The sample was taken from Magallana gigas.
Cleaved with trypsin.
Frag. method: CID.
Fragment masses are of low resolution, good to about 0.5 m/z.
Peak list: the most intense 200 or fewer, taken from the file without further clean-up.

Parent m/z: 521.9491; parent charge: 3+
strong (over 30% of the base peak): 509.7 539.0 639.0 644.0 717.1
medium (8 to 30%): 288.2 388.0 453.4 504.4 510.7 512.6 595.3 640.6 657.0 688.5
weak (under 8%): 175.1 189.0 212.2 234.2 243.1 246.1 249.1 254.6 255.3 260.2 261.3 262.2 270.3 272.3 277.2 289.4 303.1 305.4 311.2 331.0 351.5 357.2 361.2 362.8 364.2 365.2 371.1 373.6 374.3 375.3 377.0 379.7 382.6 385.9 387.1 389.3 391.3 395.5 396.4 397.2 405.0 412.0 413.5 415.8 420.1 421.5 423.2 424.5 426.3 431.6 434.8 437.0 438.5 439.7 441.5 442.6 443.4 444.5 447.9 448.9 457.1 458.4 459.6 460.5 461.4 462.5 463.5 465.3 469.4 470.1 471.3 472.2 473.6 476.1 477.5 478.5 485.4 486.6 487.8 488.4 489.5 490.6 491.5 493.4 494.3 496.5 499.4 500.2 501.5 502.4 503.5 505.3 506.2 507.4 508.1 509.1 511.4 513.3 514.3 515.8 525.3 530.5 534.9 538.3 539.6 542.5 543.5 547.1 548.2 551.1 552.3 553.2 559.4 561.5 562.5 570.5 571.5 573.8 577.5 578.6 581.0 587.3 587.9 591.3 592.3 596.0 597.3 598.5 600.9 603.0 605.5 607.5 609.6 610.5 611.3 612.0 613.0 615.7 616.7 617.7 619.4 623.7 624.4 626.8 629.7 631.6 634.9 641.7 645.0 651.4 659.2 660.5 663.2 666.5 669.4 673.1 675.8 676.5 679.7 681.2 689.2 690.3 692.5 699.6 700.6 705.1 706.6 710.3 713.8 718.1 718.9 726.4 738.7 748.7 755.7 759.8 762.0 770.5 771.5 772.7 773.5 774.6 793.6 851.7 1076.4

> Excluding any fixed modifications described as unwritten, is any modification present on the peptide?
No modifications to list.

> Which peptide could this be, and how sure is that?
MGVSLPQIEHPLSR (confident, 99%)

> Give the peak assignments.
y11^2 = 639.0; y9^2 = 539.0; y13^2 = 717.1; y12^2 = 688.5; b11^2 or y10^2 = 595.3; b3 = 288.2; y12-H2O^3 = 453.4; b2 = 189.0

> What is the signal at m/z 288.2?
Ion b3 is the peak at m/z 288.2: the first 3 residues (MGV), charge 1+.

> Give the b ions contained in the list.
b2 and b3.

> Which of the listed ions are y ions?
y9, y11, y12 and y13.